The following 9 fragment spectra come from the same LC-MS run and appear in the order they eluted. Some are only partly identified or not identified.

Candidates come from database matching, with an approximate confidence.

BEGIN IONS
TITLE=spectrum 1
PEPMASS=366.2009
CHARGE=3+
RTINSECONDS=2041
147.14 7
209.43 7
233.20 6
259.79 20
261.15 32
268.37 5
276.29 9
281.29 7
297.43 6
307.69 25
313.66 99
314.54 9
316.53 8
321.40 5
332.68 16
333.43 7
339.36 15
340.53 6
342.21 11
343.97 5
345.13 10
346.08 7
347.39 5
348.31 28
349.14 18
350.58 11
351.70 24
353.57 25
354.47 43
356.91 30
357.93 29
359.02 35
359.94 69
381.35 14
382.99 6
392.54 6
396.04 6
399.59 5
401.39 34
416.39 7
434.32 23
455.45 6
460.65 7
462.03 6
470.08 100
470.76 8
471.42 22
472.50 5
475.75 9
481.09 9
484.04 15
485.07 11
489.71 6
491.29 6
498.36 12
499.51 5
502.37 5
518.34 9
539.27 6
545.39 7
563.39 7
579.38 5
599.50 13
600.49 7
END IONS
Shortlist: {"TGHGLIHSFK": "99%"}
Mods: none
Chemical formula: C50H77N15O13
Monoisotopic mass: 1095.5825 Da
Share of listed intensity explained: 35%
Source protein: DmX-like protein 2 (Dmxl2, Q8BPN8)
Residues: 2968-2977
Taxon: Mus musculus
Observed mass: 1095.581 Da
Residues whose order the peaks leave open: G4-I6, S8-F9
Annotated peaks: 147.14 -> y1; 381.35 -> y3; 518.34 -> y4; 259.79 -> y4++; 401.39 -> y7++; 470.08 -> y8++; 313.66 -> y8+++; 498.36 -> y9++; 332.68 -> y9+++; 579.38 -> b6; 359.02 -> b7++; 475.75 -> b9++

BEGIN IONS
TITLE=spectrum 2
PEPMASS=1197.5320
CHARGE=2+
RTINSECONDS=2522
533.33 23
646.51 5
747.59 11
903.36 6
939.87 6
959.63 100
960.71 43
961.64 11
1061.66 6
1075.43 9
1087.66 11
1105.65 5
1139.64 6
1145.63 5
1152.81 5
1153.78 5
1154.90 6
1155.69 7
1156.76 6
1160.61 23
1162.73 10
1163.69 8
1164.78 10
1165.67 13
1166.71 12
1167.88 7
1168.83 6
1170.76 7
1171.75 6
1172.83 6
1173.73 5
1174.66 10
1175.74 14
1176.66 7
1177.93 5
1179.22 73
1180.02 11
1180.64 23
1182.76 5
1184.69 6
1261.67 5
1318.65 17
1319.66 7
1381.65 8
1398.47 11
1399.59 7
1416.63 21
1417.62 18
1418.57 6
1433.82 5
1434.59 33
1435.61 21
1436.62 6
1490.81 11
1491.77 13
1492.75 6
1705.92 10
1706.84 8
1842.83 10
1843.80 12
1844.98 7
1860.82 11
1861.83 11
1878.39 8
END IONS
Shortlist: {"DGVEDGDSQGDGSSQPDTISIASR with an M+1 precursor": "90%"}
Mods: none
Chemical formula: C93H149N29O45
Monoisotopic mass: 2392.0262 Da
Share of listed intensity explained: 51%
Source protein: Kalirin (Kalrn, A2CG49)
Residues: 1583-1606
Taxon: Mus musculus
Observed mass: 2393.049 Da (M+1 peak)
Residues whose order the peaks leave open: G2-V3, E4-D7, S8-Q9, P16-D17, S20-R24
Annotated peaks: 533.33 -> y5; 646.51 -> y6; 747.59 -> y7; 959.63 -> y9; 1087.66 -> y10; 1174.66 -> y11; 1261.67 -> y12; 1318.65 -> y13; 1433.82 -> y14; 1490.81 -> y15; 1705.92 -> y17; 1061.66 -> y21++; 1139.64 -> y23++; 903.36 -> b9; 1075.43 -> b11; 1434.59 -> b15; 1860.82 -> b19; 1416.63 -> b15-H2O; 1842.83 -> b19-H2O; 960.71 -> y9 isotope; 1319.66 -> y13 isotope; 1435.61 -> b15 isotope; 1491.77 -> y15 isotope; 1706.84 -> y17 isotope; 1861.83 -> b19 isotope

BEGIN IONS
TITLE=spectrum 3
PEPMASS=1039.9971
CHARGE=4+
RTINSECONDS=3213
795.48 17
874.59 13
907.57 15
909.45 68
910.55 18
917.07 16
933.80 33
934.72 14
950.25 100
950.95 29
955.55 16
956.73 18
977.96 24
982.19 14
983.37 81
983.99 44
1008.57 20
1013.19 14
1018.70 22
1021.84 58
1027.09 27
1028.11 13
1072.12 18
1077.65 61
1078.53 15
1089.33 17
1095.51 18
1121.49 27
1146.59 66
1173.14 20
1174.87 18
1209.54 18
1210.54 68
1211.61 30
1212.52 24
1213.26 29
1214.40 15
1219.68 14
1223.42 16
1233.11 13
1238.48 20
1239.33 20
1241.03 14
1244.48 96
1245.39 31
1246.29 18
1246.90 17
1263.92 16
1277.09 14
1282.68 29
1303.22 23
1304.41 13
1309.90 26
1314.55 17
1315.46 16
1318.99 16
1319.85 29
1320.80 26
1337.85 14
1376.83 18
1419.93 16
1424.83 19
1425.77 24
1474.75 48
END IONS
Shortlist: {"VVLNPVNAGQPLHASSHQLVDN(deam)PGC(cam)NEVNSVNC(cam)NTSWK": "15%", "VVLN(deam)PVNAGQPLHASSHQLVDNPGC(cam)NEVNSVNC(cam)NTSWK": "15%", "VVLNPVNAGQPLHASSHQLVDNPGC(cam)N(deam)EVNSVNC(cam)NTSWK": "15%", "VVLNPVN(deam)AGQPLHASSHQLVDNPGC(cam)NEVNSVNC(cam)NTSWK": "15%", "something else": "40%"}
Observed mass: 4155.959 Da
Annotated peaks, taking the likeliest candidate: 795.48 -> y6; 909.45 -> y7; 1008.57 -> y8; 1095.51 -> y9; 1209.54 -> y10; 982.19 -> b19++; 1146.59 -> b22++; 1474.75 -> b28++; 1021.84 -> b29+++; 910.55 -> y7 isotope

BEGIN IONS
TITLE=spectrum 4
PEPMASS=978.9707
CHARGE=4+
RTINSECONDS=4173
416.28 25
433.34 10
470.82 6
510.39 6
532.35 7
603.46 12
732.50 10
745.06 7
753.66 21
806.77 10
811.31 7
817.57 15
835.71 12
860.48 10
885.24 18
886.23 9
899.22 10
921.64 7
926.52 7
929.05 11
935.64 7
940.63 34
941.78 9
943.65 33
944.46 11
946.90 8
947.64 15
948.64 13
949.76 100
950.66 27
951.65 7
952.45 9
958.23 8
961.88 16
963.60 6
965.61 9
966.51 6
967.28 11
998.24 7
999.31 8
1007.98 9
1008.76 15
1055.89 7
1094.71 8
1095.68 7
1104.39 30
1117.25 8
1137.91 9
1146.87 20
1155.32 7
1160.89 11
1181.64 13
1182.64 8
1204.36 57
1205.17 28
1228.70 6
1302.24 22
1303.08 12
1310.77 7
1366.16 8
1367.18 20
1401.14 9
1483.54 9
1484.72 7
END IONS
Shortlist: {"SPPNAGYLVMVSHGASAEEPPSLDPVQSFSQEAVNSGR with an M+1 precursor": "85%", "something else": "15%"}
Mods: none
Chemical formula: C168H259N47O59S
Monoisotopic mass: 3910.8432 Da
Share of listed intensity explained: 49%
Source protein: Chondroitin sulfate proteoglycan 4 (Cspg4, Q8VHY0)
Residues: 1285-1322
Taxon: Mus musculus
Observed mass: 3911.854 Da (M+1 peak)
Residues whose order the peaks leave open: S1-M10, V11-E18, P21-L23, P25-V26, N35-R38
Annotated peaks: 433.34 -> y4; 532.35 -> y5; 603.46 -> y6; 732.50 -> y7; 860.48 -> y8; 947.64 -> y9; 1094.71 -> y10; 1181.64 -> y11; 753.66 -> y14++; 1007.98 -> y19++; 961.88 -> y28+++; 885.24 -> b18++; 949.76 -> b19++; 998.24 -> b20++; 1146.87 -> b23++; 1204.36 -> b24++; 1302.24 -> b26++; 1366.16 -> b27++; 1483.54 -> b29++; 416.28 -> y4-NH3; 940.63 -> b19-H2O++; 1182.64 -> y11 isotope

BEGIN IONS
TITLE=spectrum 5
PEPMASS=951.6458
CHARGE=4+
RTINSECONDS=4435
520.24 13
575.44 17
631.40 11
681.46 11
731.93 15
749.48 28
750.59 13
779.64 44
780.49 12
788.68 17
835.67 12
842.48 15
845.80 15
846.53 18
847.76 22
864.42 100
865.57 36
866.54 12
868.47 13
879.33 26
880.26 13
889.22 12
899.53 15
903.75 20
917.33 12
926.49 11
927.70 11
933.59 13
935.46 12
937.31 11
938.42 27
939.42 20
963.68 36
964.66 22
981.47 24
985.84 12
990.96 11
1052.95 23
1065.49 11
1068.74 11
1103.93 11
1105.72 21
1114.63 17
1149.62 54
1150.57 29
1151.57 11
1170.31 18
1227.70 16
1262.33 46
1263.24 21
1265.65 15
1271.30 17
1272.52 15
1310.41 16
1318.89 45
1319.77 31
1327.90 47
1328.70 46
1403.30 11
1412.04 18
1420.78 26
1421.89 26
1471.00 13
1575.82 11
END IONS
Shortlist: {"TETYDDYKDETTIDDSIM(ox)DADSLWVDTQDDDR with an M+1 precursor": "99%"}
Mods: oxidation on M18
Chemical formula: C157H232N38O70S
Monoisotopic mass: 3801.5483 Da
Share of listed intensity explained: 50%
Source protein: Microtubule-associated protein 2 (Map2, P20357)
Residues: 1371-1402
Taxon: Mus musculus
Observed mass: 3802.554 Da (M+1 peak)
Residues whose order the peaks leave open: T1-D5, D6-T11, S16-I17, M18-A20, T27-Q28, D29-R32
Annotated peaks: 520.24 -> y4; 749.48 -> y6; 864.42 -> y7; 963.68 -> y8; 1149.62 -> y9; 575.44 -> y9++; 899.53 -> y15++; 1065.49 -> y27+++; 681.46 -> b11++; 731.93 -> b12++; 1575.82 -> b13; 788.68 -> b13++; 903.75 -> b15++; 1170.31 -> b20++; 1227.70 -> b21++; 1271.30 -> b22++; 1327.90 -> b23++; 1420.78 -> b24++; 1318.89 -> b23-H2O++; 1114.63 -> y19++ or b9-NH3; 1262.33 -> b22-H2O++ or y10; 750.59 -> y6 isotope; 865.57 -> y7 isotope; 964.66 -> y8 isotope; 1150.57 -> y9 isotope

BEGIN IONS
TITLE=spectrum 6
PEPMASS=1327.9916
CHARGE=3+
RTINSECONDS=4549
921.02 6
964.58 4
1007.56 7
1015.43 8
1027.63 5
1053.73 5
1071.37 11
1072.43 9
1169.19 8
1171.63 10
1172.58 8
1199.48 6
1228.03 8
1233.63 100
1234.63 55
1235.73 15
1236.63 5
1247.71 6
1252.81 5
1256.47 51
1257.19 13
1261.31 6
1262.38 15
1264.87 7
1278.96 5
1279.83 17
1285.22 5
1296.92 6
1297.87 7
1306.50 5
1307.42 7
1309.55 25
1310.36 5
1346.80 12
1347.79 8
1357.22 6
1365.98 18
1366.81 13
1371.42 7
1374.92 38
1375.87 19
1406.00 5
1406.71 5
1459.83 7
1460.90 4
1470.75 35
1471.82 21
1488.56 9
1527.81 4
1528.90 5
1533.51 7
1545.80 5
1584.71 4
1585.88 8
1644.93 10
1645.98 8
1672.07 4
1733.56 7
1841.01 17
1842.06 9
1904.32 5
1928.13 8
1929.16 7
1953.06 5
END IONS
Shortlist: {"MHSAVDC(cam)N(deam)GVVSLVGGPSALTSPVGQLLPEGTTTETEIR with an M+1 precursor": "90%"}
Mods: carbamidomethylation on C7 and deamidation on N8
Chemical formula: C168H278N46O61S2
Monoisotopic mass: 3979.9507 Da
Share of listed intensity explained: 67%
Source protein: Sodium channel protein type 2 subunit alpha (Scn2a, B1AWN6)
Residues: 644-682
Taxon: Mus musculus
Observed mass: 3980.953 Da (M+1 peak)
Residues whose order the peaks leave open: M1-N8, G9-V11, S12-V14, P17-L20, P23-V24, G25-Q26, P29-E30, G31-R39
Annotated peaks: 1007.56 -> y9; 1233.63 -> y11; 1346.80 -> y12; 1459.83 -> y13; 1644.93 -> y15; 1841.01 -> y17; 1928.13 -> y18; 964.58 -> y18++; 1256.47 -> y25++; 1406.00 -> y28++; 1533.51 -> y31++; 1171.63 -> b11; 1470.75 -> b14; 1527.81 -> b15; 1584.71 -> b16; 1953.06 -> b20; 1027.63 -> b21++; 1071.37 -> b22++; 1169.19 -> b24++; 1374.92 -> b28++; 1365.98 -> b28-H2O++; 1309.55 -> b27-H2O++ or b27-NH3++; 1172.58 -> b11 isotope; 1234.63 -> y11 isotope; 1347.79 -> y12 isotope; 1460.90 -> y13 isotope; 1471.82 -> b14 isotope; 1528.90 -> b15 isotope; 1645.98 -> y15 isotope; 1842.06 -> y17 isotope; 1929.16 -> y18 isotope

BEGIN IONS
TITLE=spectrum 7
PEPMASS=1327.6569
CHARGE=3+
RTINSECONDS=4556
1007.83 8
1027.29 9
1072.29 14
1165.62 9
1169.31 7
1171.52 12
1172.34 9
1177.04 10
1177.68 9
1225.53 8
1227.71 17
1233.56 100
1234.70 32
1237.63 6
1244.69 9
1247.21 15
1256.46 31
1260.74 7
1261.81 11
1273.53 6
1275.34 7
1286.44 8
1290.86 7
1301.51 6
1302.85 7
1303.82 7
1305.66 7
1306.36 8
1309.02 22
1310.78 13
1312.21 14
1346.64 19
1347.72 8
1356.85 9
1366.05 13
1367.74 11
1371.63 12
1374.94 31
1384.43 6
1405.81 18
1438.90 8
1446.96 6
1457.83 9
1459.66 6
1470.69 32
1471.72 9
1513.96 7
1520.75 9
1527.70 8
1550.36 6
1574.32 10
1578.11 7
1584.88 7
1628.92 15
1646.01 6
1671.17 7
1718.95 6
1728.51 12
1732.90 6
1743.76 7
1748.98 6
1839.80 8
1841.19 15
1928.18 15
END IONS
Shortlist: {"MHSAVDC(cam)N(deam)GVVSLVGGPSALTSPVGQLLPEGTTTETEIR": "80%", "something else": "20%"}
Observed mass: 3979.949 Da
Annotated peaks: 1233.56 -> y11; 1346.64 -> y12; 1459.66 -> y13; 1743.76 -> y16; 1841.19 -> y17; 1928.18 -> y18; 1227.71 -> y24++; 1256.46 -> y25++; 1305.66 -> y26++; 1405.81 -> y28++; 1671.17 -> y33++; 1728.51 -> y34++; 1171.52 -> b11; 1371.63 -> b13; 1470.69 -> b14; 1527.70 -> b15; 1584.88 -> b16; 1839.80 -> b19; 1169.31 -> b24++; 1261.81 -> b26++; 1374.94 -> b28++; 1247.21 -> y25-H2O++; 1172.34 -> b11 isotope; 1234.70 -> y11 isotope; 1347.72 -> y12 isotope; 1471.72 -> b14 isotope

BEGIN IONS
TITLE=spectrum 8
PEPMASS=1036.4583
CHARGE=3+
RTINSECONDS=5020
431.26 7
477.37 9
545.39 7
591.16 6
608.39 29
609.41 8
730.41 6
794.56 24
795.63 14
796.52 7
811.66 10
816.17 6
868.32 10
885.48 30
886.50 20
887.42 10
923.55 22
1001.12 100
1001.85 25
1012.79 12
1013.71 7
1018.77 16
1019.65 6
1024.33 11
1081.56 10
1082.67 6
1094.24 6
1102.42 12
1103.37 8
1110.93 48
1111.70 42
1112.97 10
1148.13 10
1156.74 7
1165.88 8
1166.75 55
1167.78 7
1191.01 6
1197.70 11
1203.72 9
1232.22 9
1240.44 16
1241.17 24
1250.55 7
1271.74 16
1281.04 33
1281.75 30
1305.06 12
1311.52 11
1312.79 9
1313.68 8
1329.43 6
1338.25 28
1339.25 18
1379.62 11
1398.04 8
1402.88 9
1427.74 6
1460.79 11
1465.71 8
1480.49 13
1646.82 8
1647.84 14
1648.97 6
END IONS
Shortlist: {"GMLENPNEPVSDLSYFDC(cam)IESVMENSK with an M+3 precursor": "40%", "GMLENPN(deam)EPVSDLSYFDC(cam)IESVMENSK with an M+2 precursor": "30%", "GMLENPNEPVSDLSYFDC(cam)IESVMEN(deam)SK with an M+2 precursor": "15%", "GMLEN(deam)PNEPVSDLSYFDC(cam)IESVMENSK with an M+2 precursor": "5%"}
Source protein: Talin-2 (Tln2, Q71LX4)
Residues: 1378-1404
Taxon: Mus musculus
Observed mass: 3106.353 Da (M+3 peak)
Annotated peaks, taking the likeliest candidate: 477.37 -> y4; 608.39 -> y5; 794.56 -> y7; 923.55 -> y8; 1311.52 -> y11; 811.66 -> y13++; 1012.79 -> y17++; 1110.93 -> y19++; 1232.22 -> y21++; 1281.04 -> y22++; 431.26 -> b4; 545.39 -> b5; 885.48 -> b8; 1081.56 -> b10; 1646.82 -> b15; 1271.74 -> y22-H2O++; 1465.71 -> b14-H2O; 609.41 -> y5 isotope; 795.63 -> y7 isotope; 886.50 -> b8 isotope

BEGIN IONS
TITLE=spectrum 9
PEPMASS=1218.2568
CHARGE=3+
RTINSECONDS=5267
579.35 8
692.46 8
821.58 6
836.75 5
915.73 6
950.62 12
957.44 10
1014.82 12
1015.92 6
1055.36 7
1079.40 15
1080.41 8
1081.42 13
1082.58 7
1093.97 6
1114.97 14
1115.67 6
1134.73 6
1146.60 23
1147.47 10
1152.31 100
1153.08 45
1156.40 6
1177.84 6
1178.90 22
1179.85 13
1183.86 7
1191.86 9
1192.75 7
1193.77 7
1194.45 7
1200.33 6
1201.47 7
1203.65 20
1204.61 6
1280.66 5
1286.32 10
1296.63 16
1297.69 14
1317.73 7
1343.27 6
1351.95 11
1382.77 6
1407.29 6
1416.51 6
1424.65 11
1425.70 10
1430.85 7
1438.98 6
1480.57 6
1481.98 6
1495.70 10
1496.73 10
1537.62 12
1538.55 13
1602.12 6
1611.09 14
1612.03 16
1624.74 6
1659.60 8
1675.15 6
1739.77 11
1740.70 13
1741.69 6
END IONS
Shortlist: {"TPHNSSIN(deam)HIETVLQQLDEAQSQMEELFQER": "30%", "TPHNSSINHIETVLQ(deam)QLDEAQSQMEELFQER": "20%", "TPHN(deam)SSINHIETVLQQLDEAQSQMEELFQER": "20%", "TPHNSSINHIETVLQQ(deam)LDEAQSQMEELFQER": "15%", "something else": "15%"}
Source protein: Triple functional domain protein (Trio, Q0KL02)
Residues: 748-778
Taxon: Mus musculus
Observed mass: 3651.749 Da
Annotated peaks, taking the likeliest candidate: 579.35 -> y4; 692.46 -> y5; 821.58 -> y6; 950.62 -> y7; 1081.42 -> y8; 1296.63 -> y10; 1424.65 -> y11; 1495.70 -> y12; 1624.74 -> y13; 1739.77 -> y14; 957.44 -> b17++; 1079.40 -> b19++; 1114.97 -> b20++; 1537.62 -> b27++; 1611.09 -> b28++; 1343.27 -> b24-H2O++; 1152.31 -> y29+++ or y19-H2O++; 1082.58 -> y8 isotope; 1297.69 -> y10 isotope; 1425.70 -> y11 isotope; 1496.73 -> y12 isotope; 1740.70 -> y14 isotope

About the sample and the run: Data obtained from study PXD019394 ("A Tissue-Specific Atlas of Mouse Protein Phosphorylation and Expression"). The sample under study is from Mus musculus. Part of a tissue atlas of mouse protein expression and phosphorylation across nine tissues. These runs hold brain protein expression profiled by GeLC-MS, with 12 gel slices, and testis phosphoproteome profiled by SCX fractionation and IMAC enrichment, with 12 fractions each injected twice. Tissue protein extracts separated by SDS-PAGE (65 µg), gel slices digested in-gel with trypsin; phosphopeptides enriched by SCX fractionation and IMAC; LC-MS/MS on LTQ-Velos-Orbitrap. Recorded for this sample: run type: fraction series; material: brain; extract: whole proteome, in-gel tryptic digest; fraction: 2. The digesting enzyme was trypsin. Fragmentation was carried out by CID. Fragment tolerance: 0.5 m/z.